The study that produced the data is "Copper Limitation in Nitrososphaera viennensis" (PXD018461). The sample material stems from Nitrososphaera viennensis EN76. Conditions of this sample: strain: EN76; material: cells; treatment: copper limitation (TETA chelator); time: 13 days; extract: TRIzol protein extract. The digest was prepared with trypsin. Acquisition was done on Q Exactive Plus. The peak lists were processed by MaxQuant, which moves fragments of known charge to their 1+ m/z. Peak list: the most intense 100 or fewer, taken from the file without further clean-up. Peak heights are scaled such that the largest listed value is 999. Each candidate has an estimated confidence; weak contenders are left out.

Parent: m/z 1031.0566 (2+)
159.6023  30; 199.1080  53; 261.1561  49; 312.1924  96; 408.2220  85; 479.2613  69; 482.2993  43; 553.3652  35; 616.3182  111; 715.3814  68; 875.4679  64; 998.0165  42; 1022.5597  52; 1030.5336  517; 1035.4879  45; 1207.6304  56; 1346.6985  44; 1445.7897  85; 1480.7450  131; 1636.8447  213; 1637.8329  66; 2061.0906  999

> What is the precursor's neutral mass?
Computed: 2060.099 Da. Method: (m/z − 1.00728) × 2.

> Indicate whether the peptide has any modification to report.
Yes, it bears carbamidomethylation on C7.

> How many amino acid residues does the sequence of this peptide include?
Number of residues: 20.

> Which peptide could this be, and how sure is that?
- TPILGVC(+57.02)LGHQGIVHAFGGK [99%]

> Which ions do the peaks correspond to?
{"199.1080": "b(2)", "261.1561": "y(3)", "312.1924": "b(3)", "408.2220": "y(4)", "479.2613": "y(5)", "482.2993": "b(5)", "616.3182": "y(6)", "715.3814": "y(7)", "875.4679": "y(17)++", "1022.5597": "p-NH3++", "1207.6304": "y(12)", "1445.7897": "b(14)", "1480.7450": "y(14)", "1636.8447": "y(16)"}

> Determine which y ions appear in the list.
y3, y4, y5, y6, y7, y12, y14, y16 and y17.